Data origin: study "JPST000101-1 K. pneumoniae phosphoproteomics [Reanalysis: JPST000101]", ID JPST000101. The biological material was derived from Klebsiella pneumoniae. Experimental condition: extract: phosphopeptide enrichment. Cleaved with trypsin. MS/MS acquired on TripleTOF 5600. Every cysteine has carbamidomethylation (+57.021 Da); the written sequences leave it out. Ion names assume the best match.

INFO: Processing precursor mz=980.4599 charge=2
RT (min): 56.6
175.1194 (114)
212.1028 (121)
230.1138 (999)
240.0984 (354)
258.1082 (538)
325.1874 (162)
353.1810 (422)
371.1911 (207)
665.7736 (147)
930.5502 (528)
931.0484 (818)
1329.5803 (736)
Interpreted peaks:
  175.12 y1+ +R
  1329.58 y10+
  258.11 b2+ +EQ
  371.19 b3+ +I
  240.10 b2-H2O+
  353.18 b3-H2O+
  230.11 a2+
Rank 1: EQIIFPEIDY[+79.9663]DKVDR [0.90]
Calculated monoisotopic mass: 1958.9027 Da | Error: +1.3 ppm | Intensity explained: 65% | Cleavages seen: 4 of 14 | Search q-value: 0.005 | Organism: Klebsiella pneumoniae | Order not shown by the fragments: E1-Q2, I4-F5, P6-D14